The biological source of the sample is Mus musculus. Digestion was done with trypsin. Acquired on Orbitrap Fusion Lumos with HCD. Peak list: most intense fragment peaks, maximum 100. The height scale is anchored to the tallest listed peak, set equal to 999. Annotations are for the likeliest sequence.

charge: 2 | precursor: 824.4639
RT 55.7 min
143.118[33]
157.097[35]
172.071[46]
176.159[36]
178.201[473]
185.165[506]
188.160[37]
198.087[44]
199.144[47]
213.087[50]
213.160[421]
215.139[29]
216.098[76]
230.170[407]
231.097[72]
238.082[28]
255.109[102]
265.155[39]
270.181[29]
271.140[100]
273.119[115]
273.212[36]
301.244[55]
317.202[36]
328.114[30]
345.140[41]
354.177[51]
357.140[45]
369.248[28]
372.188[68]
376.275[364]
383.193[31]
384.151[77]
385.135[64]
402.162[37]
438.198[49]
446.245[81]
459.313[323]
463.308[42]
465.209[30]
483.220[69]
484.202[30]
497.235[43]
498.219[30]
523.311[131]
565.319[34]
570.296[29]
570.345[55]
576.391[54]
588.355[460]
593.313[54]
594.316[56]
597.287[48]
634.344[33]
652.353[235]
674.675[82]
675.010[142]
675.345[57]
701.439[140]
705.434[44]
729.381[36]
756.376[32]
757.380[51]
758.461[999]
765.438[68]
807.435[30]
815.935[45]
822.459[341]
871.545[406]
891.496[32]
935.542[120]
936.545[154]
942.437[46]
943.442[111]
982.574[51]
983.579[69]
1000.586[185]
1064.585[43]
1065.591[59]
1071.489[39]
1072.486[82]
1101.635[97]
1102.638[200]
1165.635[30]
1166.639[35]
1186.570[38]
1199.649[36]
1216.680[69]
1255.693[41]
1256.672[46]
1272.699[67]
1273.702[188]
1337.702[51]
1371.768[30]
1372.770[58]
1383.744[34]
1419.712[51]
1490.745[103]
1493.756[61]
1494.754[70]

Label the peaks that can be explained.
758.461 is y5-CH4SO+, 185.165 is a2+, 588.355 is y3-CH4SO+, 213.160 is b2+, 230.170 is tag ion, 871.545 is y6-CH4SO+, 376.275 is y1+, 822.459 is y5+, 459.313 is y2-CH4SO+, 652.353 is y3+, 1000.586 is y7-CH4SO+, 701.439 is y4-CH4SO+, 523.311 is y2+, 935.542 is y6+, 273.119 is internal GNT, 255.109 is internal GNT-H2O, 271.140 is internal VGN, 1101.635 is y8-CH4SO+, 765.438 is y4+, 372.188 is internal VGNT, 1272.699 is y10-CH4SO+, 1064.585 is y7+, 345.140 is internal NTE, 402.162 is internal GNTE, 1166.639 is y8+ isotope, 634.344 is y3-H2O+, 1165.635 is y8+, 1371.768 is y11-CH4SO+, 369.248 is b4+

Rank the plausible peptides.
{"LVVGNTEIGIEM[Oxidation]K[TMT6plex]": "very strong"}

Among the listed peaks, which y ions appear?
y1, y2, y3, y4, y5, y6, y7 and y8.

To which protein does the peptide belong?
Xanthine dehydrogenase/oxidase (Xdh, Q00519), residues 259 to 271.